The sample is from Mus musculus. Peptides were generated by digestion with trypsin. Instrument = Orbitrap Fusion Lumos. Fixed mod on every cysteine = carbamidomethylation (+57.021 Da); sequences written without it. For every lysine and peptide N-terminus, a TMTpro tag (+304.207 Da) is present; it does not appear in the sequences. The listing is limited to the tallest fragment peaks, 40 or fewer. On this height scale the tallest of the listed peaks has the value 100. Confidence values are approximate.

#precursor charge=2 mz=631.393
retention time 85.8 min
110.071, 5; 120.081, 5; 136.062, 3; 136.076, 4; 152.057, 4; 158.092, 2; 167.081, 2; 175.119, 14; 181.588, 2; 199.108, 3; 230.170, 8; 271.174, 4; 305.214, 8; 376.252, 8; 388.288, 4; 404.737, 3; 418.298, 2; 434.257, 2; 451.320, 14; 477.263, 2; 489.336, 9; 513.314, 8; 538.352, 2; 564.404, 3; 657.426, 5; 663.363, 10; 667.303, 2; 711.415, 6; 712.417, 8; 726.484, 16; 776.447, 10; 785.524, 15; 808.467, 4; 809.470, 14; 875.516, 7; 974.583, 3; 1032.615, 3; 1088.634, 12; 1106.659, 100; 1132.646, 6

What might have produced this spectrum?
GDSVIVVLR
Posterior probability: 99%
Could also be: none

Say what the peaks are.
[(158.092, "y1-NH3"), (175.119, "y1"), (271.174, "y2-NH3"), (305.214, "intact tag"), (477.263, "b2"), (663.363, "b4"), (776.447, "b5"), (785.524, "y7"), (875.516, "b6"), (974.583, "b7")]

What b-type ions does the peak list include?
b2, b4, b5, b6 and b7.

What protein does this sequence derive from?
Small nuclear ribonucleoprotein Sm D2 (Snrpd2, P62317), residues 103 to 111.

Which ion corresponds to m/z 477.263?
Assignment for m/z 477.263: b2, i.e. the first 2 residues (GD), charge 1+.